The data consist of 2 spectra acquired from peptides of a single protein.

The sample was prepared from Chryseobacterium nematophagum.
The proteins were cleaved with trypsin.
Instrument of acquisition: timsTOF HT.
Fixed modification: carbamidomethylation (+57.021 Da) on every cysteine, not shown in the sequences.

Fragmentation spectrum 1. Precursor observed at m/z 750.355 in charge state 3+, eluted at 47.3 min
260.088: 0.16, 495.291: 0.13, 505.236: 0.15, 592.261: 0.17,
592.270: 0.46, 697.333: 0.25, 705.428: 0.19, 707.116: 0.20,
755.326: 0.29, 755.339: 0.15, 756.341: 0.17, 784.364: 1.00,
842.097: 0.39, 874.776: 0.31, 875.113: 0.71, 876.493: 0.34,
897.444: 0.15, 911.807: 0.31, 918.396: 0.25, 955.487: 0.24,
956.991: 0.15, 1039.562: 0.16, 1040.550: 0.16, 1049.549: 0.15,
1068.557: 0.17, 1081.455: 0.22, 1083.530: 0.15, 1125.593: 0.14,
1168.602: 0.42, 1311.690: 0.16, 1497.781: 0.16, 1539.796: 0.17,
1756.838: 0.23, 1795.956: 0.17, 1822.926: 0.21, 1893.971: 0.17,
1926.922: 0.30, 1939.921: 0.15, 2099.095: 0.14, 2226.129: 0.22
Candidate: VPAINPLNGYEYYYSTDNR
Posterior probability: 99%
Competing matches: -
Fragment ions: b5 at 495.291, y4 at 505.236, y5 at 592.270, b7 at 705.428, y6 at 755.326, b9 at 876.493, y7 at 918.396, b10 at 1039.562, y8 at 1081.455, b11 at 1168.602
Probable second peptide in the scan: DGSLVERPTIGLSDKDIDWLSYHYSK/4 at m/z 749.38, with b3 at 260.088, y5 at 697.333, y6 at 784.364, y7 at 897.444, b9 at 955.487, y8 at 1083.530, b11 at 1125.593, y16 at 1926.922

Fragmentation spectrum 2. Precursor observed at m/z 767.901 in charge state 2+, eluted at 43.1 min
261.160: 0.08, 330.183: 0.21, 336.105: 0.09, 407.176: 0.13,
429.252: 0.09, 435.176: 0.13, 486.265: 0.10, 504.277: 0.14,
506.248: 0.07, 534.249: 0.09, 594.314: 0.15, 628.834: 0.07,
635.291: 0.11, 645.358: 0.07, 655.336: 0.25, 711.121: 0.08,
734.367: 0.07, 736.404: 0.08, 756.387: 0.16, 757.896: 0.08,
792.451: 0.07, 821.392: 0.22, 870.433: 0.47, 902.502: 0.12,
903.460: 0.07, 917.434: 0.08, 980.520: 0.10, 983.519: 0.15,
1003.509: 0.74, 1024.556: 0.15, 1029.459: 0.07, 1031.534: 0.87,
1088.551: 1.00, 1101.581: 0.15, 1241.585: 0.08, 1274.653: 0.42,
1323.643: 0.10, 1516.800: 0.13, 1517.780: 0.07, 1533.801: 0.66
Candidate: FISVGPLSVM(ox)AQGGR
Posterior probability: 99%
Competing matches: -
Fragment ions: b2 at 261.160, b3-H2O at 330.183, b4-H2O at 429.252, b5 at 504.277, y12 2+ at 594.314, y6 at 635.291, y7 at 734.367, y8 at 821.392, y11-CH4SO at 1024.556, y10 at 1031.534, y11 at 1088.551, y13 at 1274.653

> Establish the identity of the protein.
T9SS C-terminal target domain-containing protein (D1632_13480, A0A3M7L7M7).

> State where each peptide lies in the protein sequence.
VPAINPLNGYEYYYSTDNR (279-297), FISVGPLSVMAQGGR (673-687).

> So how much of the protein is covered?
Of 913 residues, they cover 34 (4%).